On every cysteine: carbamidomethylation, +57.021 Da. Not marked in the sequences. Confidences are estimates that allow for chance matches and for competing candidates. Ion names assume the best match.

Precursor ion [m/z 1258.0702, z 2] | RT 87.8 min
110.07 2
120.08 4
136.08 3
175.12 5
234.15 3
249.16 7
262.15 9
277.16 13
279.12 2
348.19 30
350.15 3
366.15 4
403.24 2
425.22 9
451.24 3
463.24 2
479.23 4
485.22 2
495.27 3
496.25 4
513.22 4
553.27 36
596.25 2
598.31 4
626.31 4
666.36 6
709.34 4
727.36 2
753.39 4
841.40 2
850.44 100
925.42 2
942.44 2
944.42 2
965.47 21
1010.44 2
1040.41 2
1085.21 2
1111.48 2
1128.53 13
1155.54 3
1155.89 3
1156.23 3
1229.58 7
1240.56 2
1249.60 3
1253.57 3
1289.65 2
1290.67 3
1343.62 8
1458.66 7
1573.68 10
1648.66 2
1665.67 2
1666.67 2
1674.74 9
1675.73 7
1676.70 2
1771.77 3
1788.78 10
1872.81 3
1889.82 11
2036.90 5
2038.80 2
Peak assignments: y_1+ +R 175.12, y_2+ +S 262.15, y_3+ +Y 425.22, y_4+ +A 496.25, y_5+ +G 553.27, y_6+ +I 666.36, y_7+ +S 753.39, y_8+ +P 850.44, y_9+ +D 965.47, y_10+ +Y 1128.53, y_11+ +T 1229.58, y_12+ +N 1343.62, y_13+ +D 1458.66, y_14+ +D 1573.68, y_16+ +NT 1788.78, y_17+ +T 1889.82, y_18+ +F 2036.90, b_2+ +IY 277.16, b_3+ +A 348.19, b_4+ +M 479.23, b_5+ +F 626.31, b_6+ +T 727.36, b_7+ +N 841.40, b_8+ +T 942.44, b_14+ 1665.67, y_18-NH3++ 1010.44, y_20-NH3++ 1111.48, b_6-H2O+ 709.34, b_8-NH3+ 925.42, b_14-NH3+ 1648.66, a_2+ 249.16, a_4+ 451.24, a_5+ 598.31, internal-MF 279.12, internal-AMF 350.15, internal-YAM 366.15, internal-YAMF 513.22, immonium F 120.08, immonium Y 136.08, b_14+ isotope 1666.67
Possible peptides: {"IYAMFTNTDDNTYDPSIGAYSR": "90%"}
Formula: C110H159N27O39S
Theoretical neutral mass: 2514.1009 Da
Share of listed intensity explained: 85%
Bond coverage: 20 of 21
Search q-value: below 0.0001
Measured neutral mass: 2514.126 Da
Order not fixed by the main ion series: I1-Y2

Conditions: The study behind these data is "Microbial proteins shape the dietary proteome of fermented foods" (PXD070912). The sample: material: tempeh; extract: SDS lysate, S-Trap tryptic peptides. Digestion of the proteins employed trypsin. The peptide ions were fragmented by HCD; the mass spectrometer was Orbitrap Exploris 480.